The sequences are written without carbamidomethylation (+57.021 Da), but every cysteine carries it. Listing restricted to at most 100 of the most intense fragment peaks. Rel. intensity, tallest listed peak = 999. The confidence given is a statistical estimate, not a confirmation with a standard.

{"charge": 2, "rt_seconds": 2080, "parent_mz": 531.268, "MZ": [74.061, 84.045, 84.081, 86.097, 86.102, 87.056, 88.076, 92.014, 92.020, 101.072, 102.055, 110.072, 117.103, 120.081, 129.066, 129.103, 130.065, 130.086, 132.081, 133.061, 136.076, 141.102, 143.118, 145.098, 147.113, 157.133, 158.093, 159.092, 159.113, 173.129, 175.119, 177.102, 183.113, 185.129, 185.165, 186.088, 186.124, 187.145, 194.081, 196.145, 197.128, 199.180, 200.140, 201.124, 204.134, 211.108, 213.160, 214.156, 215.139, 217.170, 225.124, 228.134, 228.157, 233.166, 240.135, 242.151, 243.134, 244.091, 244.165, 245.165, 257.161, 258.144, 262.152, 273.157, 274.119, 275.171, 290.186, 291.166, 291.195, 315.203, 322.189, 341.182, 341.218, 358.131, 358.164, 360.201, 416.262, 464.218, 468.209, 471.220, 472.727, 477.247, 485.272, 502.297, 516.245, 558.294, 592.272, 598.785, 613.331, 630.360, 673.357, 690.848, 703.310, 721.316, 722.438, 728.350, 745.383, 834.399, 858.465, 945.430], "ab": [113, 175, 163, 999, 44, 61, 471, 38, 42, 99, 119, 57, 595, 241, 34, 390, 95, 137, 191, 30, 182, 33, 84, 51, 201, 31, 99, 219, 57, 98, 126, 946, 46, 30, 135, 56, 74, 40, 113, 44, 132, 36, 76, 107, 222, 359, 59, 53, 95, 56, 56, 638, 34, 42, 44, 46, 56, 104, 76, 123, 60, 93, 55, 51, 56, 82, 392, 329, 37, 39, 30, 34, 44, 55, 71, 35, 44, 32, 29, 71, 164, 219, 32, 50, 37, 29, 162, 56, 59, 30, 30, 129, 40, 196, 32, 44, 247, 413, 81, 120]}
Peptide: VQLEDWSGK
Estimated confidence: confident, 99%
Elemental formula: C47H72N12O16; Theoretical neutral mass: 1060.5189 Da; Matched intensity: 43%; Bond coverage: 7 of 8; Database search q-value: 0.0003; Measured neutral mass: 1060.521 Da; Order taken from the database: V1-Q2
What each peak is:
mz,ion
147.113,y1
204.134,y2
291.166,y3
477.247,y4
592.272,y5
721.316,y6
834.399,y7
228.134,b2
341.218,b3
129.103,y1-H2O
130.086,y1-NH3
186.124,y2-H2O
273.157,y3-H2O
703.310,y6-H2O
945.430,y8-NH3
472.727,y8-H2O++
211.108,b2-NH3
200.140,a2
84.045,immonium E-H2O
84.081,immonium K-NH3
86.097,immonium L/I
101.072,immonium Q
102.055,immonium E
159.092,immonium W

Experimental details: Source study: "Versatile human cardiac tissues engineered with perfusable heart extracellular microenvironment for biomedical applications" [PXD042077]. This one is from Sus scrofa domesticus. Conditions of this sample: material: decellularized heart extracellular matrix hydrogel. The digest was prepared with trypsin. Instrument = Q Exactive HF; fragmentation = HCD.